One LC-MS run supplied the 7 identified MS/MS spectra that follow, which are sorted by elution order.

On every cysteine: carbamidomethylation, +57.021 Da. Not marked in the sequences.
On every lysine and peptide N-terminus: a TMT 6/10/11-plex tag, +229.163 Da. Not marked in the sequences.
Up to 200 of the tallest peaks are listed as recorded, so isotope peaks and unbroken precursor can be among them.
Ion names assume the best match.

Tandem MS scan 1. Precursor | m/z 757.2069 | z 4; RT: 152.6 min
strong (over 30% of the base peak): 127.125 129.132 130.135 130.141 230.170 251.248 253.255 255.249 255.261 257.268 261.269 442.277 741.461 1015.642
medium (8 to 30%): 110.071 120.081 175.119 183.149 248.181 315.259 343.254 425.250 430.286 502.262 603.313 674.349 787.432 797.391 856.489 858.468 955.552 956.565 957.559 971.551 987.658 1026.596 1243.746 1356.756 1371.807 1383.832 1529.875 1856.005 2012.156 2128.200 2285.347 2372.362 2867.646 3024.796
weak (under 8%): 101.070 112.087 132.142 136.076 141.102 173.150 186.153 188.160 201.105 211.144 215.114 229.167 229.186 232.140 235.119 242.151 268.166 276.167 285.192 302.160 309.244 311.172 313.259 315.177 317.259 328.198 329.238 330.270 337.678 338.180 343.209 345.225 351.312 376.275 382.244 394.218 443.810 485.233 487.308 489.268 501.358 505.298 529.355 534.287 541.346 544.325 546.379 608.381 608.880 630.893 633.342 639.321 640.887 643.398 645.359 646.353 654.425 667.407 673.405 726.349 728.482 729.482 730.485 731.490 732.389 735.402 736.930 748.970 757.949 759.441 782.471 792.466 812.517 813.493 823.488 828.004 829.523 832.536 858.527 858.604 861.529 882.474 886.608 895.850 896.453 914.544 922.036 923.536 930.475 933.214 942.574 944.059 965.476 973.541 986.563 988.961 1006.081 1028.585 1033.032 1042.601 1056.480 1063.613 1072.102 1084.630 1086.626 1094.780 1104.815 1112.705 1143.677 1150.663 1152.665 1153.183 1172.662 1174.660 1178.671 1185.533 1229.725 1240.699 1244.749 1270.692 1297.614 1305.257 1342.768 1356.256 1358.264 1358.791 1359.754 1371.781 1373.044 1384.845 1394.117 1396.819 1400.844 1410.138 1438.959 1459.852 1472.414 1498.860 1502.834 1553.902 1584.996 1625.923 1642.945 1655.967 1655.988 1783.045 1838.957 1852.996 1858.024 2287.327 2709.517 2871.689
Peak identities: [(175.119, "y1 +R"), (232.140, "y2 +G"), (345.225, "y3 +I"), (442.277, "y4 +P"), (541.346, "y5 +V"), (654.425, "y6 +L"), (741.461, "y7 +S"), (856.489, "y8 +D"), (955.552, "y9 +V"), (1026.596, "y10 +A"), (748.970, "y12++ +IK"), (828.004, "y14++ +TG"), (957.559, "y16++ +MQ"), (1006.081, "y17++ +P"), (343.254, "b1 +I"), (430.286, "b2 +S"), (529.355, "b3 +V"), (886.608, "b4 +K"), (443.810, "b4++"), (1112.705, "b6 +EP"), (1243.746, "b7 +M"), (1371.807, "b8 +Q"), (736.930, "b9++ +T"), (1529.875, "b10 +G"), (1642.945, "b11 +I"), (667.407, "b12+++ +K"), (2285.347, "b15 +AVD"), (2372.362, "b16 +S"), (215.114, "y2-NH3"), (328.198, "y3-NH3"), (425.250, "y4-NH3"), (1625.923, "b11-NH3"), (315.259, "a1"), (501.358, "a3"), (268.166, "internal PIG"), (643.398, "internal KAVD"), (673.405, "internal SVKE"), (101.070, "immonium Q"), (112.087, "immonium R-NH3"), (230.170, "cleaved tag"), (127.125, "tag reporter"), (129.132, "tag reporter"), (130.135, "tag reporter"), (130.141, "tag reporter"), (1244.749, "b7 isotope")]
Candidate sequences:
1) ISVKEPMQTGIKAVDSLVPIGR (prob. 99%)

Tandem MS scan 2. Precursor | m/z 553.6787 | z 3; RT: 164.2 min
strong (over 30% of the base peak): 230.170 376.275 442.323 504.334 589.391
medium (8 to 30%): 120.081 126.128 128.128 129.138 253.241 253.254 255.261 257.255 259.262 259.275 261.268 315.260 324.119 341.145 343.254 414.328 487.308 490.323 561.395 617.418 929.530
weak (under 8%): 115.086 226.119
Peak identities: [(376.275, "y1 +K"), (504.334, "y2 +Q"), (617.418, "y3 +L"), (343.254, "b1 +L"), (442.323, "b2 +V"), (589.391, "b3 +F"), (929.530, "b6 +PQD"), (487.308, "y2-NH3"), (315.260, "a1"), (414.328, "a2"), (561.395, "a3"), (226.119, "internal PQ"), (341.145, "internal PQD"), (120.081, "immonium F"), (230.170, "cleaved tag"), (126.128, "tag reporter"), (128.128, "tag reporter"), (129.138, "tag reporter")]
Candidate sequences:
1) LVFPQDLLQK (prob. 99%)

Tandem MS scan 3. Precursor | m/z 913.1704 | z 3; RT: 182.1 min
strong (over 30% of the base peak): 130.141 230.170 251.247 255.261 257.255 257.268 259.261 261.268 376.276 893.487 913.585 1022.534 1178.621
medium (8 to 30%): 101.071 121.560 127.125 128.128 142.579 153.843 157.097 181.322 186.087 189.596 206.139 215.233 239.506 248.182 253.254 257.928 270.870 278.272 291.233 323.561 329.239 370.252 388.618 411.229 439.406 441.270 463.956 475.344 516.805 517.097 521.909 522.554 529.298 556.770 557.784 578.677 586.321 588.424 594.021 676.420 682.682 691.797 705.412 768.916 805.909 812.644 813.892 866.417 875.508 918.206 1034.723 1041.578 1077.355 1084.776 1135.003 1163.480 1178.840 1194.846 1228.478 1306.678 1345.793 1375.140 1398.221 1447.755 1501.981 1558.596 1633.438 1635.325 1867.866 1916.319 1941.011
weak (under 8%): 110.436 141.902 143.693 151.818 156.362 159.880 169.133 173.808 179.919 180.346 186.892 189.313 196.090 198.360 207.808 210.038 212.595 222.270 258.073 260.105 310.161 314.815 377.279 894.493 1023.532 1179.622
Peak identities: [(376.276, "y1 +K"), (475.344, "y2 +V"), (676.420, "y4 +SN"), (875.508, "y7 +AGA"), (329.239, "b1 +V"), (705.412, "b5"), (893.487, "b7 +ST"), (1022.534, "b8 +E"), (1178.621, "b10 +VG"), (1306.678, "b11 +Q"), (529.298, "y9-NH3++"), (101.071, "immonium Q"), (230.170, "cleaved tag"), (127.125, "tag reporter"), (128.128, "tag reporter"), (130.141, "tag reporter"), (377.279, "y1 isotope"), (894.493, "b7 isotope"), (1023.532, "b8 isotope"), (1179.622, "b10 isotope")]
Candidate sequences:
1) VAFTGSTEVGQIIMQAAGASNVK (prob. 90%)

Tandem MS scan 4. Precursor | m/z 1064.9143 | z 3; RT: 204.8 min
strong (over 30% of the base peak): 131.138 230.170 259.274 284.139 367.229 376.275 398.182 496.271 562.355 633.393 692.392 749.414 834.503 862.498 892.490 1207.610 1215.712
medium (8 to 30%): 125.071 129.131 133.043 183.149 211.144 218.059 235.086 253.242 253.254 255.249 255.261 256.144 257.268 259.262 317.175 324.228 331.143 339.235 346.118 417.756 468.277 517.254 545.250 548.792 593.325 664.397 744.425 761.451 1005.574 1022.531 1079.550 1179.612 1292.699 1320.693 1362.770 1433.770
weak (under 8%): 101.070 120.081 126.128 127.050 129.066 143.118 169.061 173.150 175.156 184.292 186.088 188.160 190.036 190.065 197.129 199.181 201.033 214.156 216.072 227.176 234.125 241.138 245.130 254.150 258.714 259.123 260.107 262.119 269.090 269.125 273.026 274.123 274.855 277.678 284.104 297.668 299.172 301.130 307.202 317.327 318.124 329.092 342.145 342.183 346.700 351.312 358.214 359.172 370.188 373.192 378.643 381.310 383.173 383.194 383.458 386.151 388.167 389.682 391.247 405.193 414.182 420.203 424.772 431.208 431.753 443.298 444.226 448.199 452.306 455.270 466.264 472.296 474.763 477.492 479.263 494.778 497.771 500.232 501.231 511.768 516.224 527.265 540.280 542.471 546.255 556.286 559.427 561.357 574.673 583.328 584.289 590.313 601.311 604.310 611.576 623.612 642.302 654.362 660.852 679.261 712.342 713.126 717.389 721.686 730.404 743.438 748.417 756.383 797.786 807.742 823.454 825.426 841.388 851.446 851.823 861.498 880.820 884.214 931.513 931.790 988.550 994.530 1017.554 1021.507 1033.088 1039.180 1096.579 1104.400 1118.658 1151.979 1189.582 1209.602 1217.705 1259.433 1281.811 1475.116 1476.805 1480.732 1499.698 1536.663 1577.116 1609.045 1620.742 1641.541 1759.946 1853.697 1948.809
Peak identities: [(376.275, "y1 +K"), (562.355, "y2 +W"), (633.393, "y3 +A"), (761.451, "y4 +Q"), (892.490, "y5 +M"), (1005.574, "y6 +L"), (1118.658, "y7 +L"), (1215.712, "y8 +P"), (1362.770, "y9 +F"), (1759.946, "y12 +PWN"), (367.229, "b1 +H"), (496.271, "b2 +E"), (593.325, "b3 +P"), (692.392, "b4 +V"), (346.700, "b4++"), (749.414, "b5 +G"), (862.498, "b6 +I"), (431.753, "b6++"), (1022.531, "b7 +C"), (511.768, "b7++"), (1079.550, "b8 +G"), (540.280, "b8++"), (1207.610, "b9 +Q"), (604.310, "b9++"), (1320.693, "b10 +I"), (660.852, "b10++"), (1433.770, "b11 +I"), (717.389, "b11++"), (743.438, "y4-H2O"), (744.425, "y4-NH3"), (988.550, "y6-NH3"), (494.778, "y6-NH3++"), (730.404, "y10-NH3++"), (339.235, "a1"), (468.277, "a2"), (664.397, "a4"), (834.503, "a6"), (994.530, "a7"), (1179.612, "a9"), (1292.699, "a10"), (183.149, "internal IP-CO"), (186.088, "internal GQ"), (190.065, "internal CG-CO"), (197.129, "internal PV"), (199.181, "internal II-CO"), (211.144, "internal IP"), (218.059, "internal CG"), (227.176, "internal II"), (234.125, "internal NF-CO"), (245.130, "internal FP"), (254.150, "internal PVG"), (256.144, "internal PW-CO"), (260.107, "internal MQ"), (262.119, "internal NF"), (274.123, "internal IC"), (284.139, "internal PW"), (299.172, "internal GQI"), (301.130, "internal WN"), (324.228, "internal IIP"), (331.143, "internal GIC"), (346.118, "internal CGQ"), (358.214, "internal FPL"), (359.172, "internal NFP"), (373.192, "internal LMQ"), (383.194, "internal EPVG"), (388.167, "internal GICG"), (398.182, "internal PWN"), (444.226, "internal LMQA"), (448.199, "internal WNF"), (455.270, "internal PLLM"), (527.265, "internal PVGIC"), (545.250, "internal PWNF"), (583.328, "internal PLLMQ"), (584.289, "internal PVGICG"), (642.302, "internal PWNFP"), (654.362, "internal PLLMQA"), (101.070, "immonium Q"), (120.081, "immonium F"), (133.043, "immonium C(cam)"), (230.170, "cleaved tag"), (126.128, "tag reporter"), (129.131, "tag reporter"), (131.138, "tag reporter"), (546.255, "internal PWNF isotope")]
Candidate sequences:
1) HEPVGICGQIIPWNFPLLMQAWK (prob. 99%)

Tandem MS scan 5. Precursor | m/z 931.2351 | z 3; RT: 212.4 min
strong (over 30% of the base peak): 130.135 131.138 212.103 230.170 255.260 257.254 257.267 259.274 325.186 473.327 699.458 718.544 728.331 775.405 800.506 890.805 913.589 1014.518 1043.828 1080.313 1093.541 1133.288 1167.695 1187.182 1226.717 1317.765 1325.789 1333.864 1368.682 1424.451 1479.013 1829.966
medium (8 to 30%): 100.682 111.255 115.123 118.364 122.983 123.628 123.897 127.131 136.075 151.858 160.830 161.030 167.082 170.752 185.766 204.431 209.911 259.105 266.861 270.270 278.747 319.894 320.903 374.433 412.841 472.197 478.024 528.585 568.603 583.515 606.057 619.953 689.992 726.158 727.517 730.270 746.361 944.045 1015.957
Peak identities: [(473.327, "y2 +PK"), (699.458, "b5"), (800.506, "b6 +T"), (913.589, "b7 +I"), (1226.717, "b11"), (1325.789, "b12 +V"), (230.170, "cleaved tag"), (127.131, "tag reporter"), (130.135, "tag reporter"), (131.138, "tag reporter")]
Candidate sequences:
1) LLGSVTIAQGGVLPNIQAMLLPK (prob. 90%)

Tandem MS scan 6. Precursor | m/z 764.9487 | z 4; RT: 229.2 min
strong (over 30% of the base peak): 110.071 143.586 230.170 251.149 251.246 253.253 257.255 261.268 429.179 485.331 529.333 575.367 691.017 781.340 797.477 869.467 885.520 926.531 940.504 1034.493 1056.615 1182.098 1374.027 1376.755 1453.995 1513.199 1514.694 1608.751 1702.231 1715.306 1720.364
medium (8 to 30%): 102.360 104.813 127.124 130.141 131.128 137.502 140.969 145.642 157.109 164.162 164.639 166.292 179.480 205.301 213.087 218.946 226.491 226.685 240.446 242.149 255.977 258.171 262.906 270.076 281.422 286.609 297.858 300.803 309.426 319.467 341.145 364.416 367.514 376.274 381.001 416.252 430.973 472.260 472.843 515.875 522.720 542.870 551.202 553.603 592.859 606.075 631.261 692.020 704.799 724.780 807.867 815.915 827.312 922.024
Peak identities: [(376.274, "y1 +K"), (575.367, "y3 +AQ"), (1056.615, "y8"), (416.252, "b1 +W"), (529.333, "b2 +L"), (869.467, "b6"), (940.504, "b7 +A"), (110.071, "immonium H"), (230.170, "cleaved tag"), (127.124, "tag reporter"), (130.141, "tag reporter")]
Candidate sequences:
1) WLPAGDALLQMIVIHLPSPVTAQK (prob. 90%)

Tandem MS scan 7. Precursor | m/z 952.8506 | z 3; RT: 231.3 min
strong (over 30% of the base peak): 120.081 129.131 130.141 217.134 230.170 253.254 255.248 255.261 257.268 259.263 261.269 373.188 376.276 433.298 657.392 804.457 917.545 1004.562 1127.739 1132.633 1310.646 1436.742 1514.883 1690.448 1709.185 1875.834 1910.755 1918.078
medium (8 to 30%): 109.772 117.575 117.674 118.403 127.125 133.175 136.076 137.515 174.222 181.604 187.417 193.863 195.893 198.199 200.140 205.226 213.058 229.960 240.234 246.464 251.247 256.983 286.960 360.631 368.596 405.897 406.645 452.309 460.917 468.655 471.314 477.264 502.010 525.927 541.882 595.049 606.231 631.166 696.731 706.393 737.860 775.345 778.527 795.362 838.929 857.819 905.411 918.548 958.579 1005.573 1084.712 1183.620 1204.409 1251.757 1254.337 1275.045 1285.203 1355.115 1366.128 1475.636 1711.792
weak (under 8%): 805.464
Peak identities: [(376.276, "y1 +K"), (433.298, "y2 +G"), (706.393, "y5 +GSE"), (471.314, "b2 +IQ"), (657.392, "b3 +W"), (804.457, "b4 +F"), (917.545, "b5 +L"), (1132.633, "b7 +SQ"), (373.188, "internal QPF"), (120.081, "immonium F"), (230.170, "cleaved tag"), (127.125, "tag reporter"), (129.131, "tag reporter"), (130.141, "tag reporter"), (805.464, "b4 isotope"), (918.548, "b5 isotope")]
Candidate sequences:
1) IQWFLSQPFQVAEVFTGSEGK (prob. 90%)

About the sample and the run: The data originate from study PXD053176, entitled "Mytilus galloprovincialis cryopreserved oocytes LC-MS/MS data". In terms of species, the sample is from Mytilus galloprovincialis. The sample: material: oocytes; multiplexed conditions: seawater control, DMSO 1.5 M, ethylene glycol 1.5 M, each cryoprotectant with flash freezing or monitored slow freezing; fraction: 8. Digestion of the proteins employed trypsin. Acquisition instrument: LTQ Orbitrap Elite.